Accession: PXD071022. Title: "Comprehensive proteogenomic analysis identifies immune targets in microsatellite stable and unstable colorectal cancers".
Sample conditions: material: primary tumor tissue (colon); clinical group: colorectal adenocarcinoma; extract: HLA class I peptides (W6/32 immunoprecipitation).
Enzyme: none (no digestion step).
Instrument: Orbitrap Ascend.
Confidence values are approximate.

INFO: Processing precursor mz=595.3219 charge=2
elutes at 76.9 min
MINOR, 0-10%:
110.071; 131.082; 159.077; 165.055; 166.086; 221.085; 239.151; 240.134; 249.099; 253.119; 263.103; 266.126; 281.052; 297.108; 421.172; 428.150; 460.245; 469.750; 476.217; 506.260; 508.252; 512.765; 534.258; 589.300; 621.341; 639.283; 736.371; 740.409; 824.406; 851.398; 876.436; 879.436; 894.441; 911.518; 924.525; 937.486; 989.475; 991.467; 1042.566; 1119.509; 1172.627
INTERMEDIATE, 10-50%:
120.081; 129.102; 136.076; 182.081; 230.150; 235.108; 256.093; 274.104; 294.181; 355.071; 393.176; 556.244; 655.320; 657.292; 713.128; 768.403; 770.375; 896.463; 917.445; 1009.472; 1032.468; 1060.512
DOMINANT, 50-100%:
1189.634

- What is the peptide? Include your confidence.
  HQLEFIQKF
Match probability: 99%

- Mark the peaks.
  110.07 imm H
120.08 imm F
166.09 y1+
249.10 b2-NH3+
266.13 b2+
294.18 y2+
508.25 b4+
655.32 b5+
740.41 a6+
768.40 b6+
879.44 b7-NH3+
896.46 b7+
924.53 y7+
1189.63 parent+
Probable co-eluting peptide: ASDFITKMDY (2+, m/z 595.77): b2+ 159.08, y1+ 182.08, b3+ 274.10, y2+ 297.11, b4+ 421.17, y3+ 428.15, b5+ 534.26, y4+ 556.24, y5+ 657.29, y6+ 770.38, b8+ 894.44, y7+ 917.45, b9+ 1009.47, y8+ 1032.47, y9+ 1119.51